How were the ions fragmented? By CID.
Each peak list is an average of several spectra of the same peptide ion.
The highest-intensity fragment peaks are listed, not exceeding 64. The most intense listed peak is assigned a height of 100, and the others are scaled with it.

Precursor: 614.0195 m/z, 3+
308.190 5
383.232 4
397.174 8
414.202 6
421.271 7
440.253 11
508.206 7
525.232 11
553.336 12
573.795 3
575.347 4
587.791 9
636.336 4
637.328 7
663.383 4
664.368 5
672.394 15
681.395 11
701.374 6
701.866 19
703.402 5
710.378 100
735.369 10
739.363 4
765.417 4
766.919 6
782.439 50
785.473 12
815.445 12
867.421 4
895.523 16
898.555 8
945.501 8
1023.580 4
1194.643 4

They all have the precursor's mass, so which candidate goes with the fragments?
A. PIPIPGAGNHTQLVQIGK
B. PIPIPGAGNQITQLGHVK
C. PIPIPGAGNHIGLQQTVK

B. Matched fragment ions of the b and y series: 10 for A, 16 for B and 9 for C.

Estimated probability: 0.99
Assigned peaks:
m/z 383.23: y3
m/z 440.25: y4
m/z 553.34: y5
m/z 681.40: y6
m/z 782.44: y7
m/z 895.52: y8
m/z 1023.58: y9
m/z 1194.64: y11
m/z 710.38: y14^2
m/z 766.92: y15^2
m/z 815.45: y16^2
m/z 308.19: b3
m/z 421.27: b4
m/z 575.35: b6
m/z 703.40: b8
m/z 945.50: b10
m/z 664.37: y6-NH3
m/z 765.42: y7-NH3
m/z 701.37: y14-H2O^2
m/z 701.87: y14-NH3^2
m/z 397.17: internal PGAGN
m/z 525.23: internal PGAGNQ